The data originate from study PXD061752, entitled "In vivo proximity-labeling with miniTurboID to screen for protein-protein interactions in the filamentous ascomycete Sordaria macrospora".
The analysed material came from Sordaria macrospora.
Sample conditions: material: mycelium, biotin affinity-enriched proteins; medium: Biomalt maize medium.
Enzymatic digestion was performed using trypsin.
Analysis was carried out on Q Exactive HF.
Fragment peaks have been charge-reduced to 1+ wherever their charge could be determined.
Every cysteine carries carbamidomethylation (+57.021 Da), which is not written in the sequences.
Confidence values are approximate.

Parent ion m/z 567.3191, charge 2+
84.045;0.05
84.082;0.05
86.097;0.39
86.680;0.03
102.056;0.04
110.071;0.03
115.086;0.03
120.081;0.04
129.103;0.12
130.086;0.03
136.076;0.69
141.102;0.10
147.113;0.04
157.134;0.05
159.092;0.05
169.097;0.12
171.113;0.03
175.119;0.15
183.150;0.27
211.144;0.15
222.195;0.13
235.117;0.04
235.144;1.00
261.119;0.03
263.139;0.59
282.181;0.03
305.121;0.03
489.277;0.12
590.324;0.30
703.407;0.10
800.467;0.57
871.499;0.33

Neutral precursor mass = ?
Applying (m/z − 1.00728) × 2 yields 1132.624 Da.

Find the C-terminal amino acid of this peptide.
The residue is arginine (R).

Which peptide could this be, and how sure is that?
YVAPLTAGSVR, 99%

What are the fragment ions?
m/z 86.097: immonium L/I
m/z 136.076: immonium Y
m/z 141.102: internal AP-CO
m/z 169.097: internal AP
m/z 171.113: internal VA
m/z 175.119: y1
m/z 183.150: internal PL-CO
m/z 211.144: internal PL
m/z 235.144: a2
m/z 263.139: b2
m/z 282.181: internal APL
m/z 489.277: y5
m/z 590.324: y6
m/z 703.407: y7
m/z 800.467: y8
m/z 871.499: y9

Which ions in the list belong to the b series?
b2.